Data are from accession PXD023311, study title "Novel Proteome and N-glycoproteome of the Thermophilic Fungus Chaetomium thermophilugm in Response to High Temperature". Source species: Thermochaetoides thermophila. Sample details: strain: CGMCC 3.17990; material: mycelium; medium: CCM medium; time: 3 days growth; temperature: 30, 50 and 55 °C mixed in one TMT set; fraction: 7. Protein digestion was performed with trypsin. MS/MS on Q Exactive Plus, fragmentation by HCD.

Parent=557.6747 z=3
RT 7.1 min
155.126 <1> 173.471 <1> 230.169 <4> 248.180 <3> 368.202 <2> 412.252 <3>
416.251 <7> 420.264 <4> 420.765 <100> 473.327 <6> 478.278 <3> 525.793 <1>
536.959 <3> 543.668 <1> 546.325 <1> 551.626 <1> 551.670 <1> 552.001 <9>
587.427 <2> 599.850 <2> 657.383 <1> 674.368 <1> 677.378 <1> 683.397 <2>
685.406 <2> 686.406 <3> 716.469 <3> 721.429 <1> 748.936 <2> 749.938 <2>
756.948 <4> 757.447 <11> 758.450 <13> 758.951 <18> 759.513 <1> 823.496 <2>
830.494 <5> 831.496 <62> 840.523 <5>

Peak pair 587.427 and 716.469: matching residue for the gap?
Gap of 129.042 observed, consistent with residue mass 129.043 for glutamate (E).

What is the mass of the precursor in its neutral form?
Multiplying (m/z − 1.00728) by 3 gives a neutral mass of 1670.002 Da.

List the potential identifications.
[+229.1629]-K[+229.1629]EDPNRPK[+229.1629]
Estimated probability: 98%

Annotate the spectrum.
230.169: intact tag; 368.202: PNR internal; 412.252: y5-NH3++; 416.251: b3++; 420.765: y5++; 473.327: y2; 478.278: y6++; 551.670: p-H2O+++; 552.001: p-NH3+++; 587.427: b1; 599.850: b6++; 716.469: b2; 823.496: y5-NH3; 831.496: b3; 840.523: y5

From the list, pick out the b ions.
b1, b2, b3 and b6.